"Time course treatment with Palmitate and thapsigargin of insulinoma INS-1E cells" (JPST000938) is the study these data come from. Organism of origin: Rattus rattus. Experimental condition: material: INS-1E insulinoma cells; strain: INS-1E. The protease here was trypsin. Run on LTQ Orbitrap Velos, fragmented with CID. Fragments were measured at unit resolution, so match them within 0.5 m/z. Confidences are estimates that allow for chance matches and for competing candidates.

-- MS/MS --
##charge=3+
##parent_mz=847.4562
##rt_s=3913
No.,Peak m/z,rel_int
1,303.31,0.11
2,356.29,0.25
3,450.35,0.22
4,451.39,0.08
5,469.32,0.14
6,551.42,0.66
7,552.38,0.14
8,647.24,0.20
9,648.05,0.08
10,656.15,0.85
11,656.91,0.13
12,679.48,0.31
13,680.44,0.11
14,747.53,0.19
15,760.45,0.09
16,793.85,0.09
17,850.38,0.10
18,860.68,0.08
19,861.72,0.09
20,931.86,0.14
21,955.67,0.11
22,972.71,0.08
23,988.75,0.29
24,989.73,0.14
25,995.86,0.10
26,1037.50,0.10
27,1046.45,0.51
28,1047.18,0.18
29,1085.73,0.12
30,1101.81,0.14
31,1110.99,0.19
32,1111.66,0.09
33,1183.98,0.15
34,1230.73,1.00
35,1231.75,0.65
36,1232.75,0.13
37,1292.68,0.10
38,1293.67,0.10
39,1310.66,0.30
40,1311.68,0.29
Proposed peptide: unidentified